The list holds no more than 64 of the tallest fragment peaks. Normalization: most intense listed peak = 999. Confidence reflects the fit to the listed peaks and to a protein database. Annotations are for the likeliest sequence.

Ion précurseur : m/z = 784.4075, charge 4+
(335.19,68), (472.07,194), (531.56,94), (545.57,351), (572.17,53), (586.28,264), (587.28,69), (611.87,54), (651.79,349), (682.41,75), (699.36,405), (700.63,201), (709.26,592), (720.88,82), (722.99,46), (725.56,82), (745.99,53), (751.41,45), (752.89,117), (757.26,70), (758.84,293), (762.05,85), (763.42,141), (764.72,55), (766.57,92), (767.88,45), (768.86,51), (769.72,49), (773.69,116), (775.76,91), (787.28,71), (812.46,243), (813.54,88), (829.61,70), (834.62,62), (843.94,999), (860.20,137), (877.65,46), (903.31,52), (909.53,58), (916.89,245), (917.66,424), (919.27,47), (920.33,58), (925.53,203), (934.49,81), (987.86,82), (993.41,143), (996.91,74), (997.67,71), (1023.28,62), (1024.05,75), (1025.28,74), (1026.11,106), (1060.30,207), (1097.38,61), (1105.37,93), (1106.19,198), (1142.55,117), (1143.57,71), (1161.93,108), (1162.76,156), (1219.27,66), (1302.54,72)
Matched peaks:
  335.19 y2
  586.28 y4
  699.36 y5
  812.46 y6
  925.53 y7
  1142.55 y9
  1302.54 y10
  725.56 y11^2+
  860.20 y14^2+
  917.66 y15^2+
  545.57 b5^2+
  709.26 b8^2+
  843.94 b11^2+
  1161.93 b16^2+
  934.49 b20^3+
  834.62 b11-18^2+
  651.79 y10^2+ or b7^2+
  987.86 b21^3+ or b13-18^2+
  587.28 y4 isotope
  813.54 y6 isotope
  1143.57 y9 isotope
Match: [TMT6plex]-LNK[TMT6plex]QFPDDVGLFC[Carbamidomethyl]GC[Carbamidomethyl]LLLNHC[Carbamidomethyl]R, probability 99%
Modifications: a TMT 6/10/11-plex tag on the N-terminus, a TMT 6/10/11-plex tag on K3, carbamidomethylation on C13, carbamidomethylation on C15 and carbamidomethylation on C21
Mass error: -0.6 ppm
Bonds covered: 11 of 21
Protein's organism: Saccharomyces cerevisiae
Neutral mass: 3133.601 Da
Stretches of unproven order: L1-F5, P6-D7, V9-L11, G14-C15, N19-H20, C21-R22

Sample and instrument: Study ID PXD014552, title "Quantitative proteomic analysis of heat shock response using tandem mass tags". The origin of the sample is Saccharomyces cerevisiae. Conditions of this sample: run type: fraction series; method: TMT 2-plex, multinotch SPS-MS3, Orbitrap Fusion; fraction: super-fraction 6. Fragment m/z values are accurate only to about 0.5.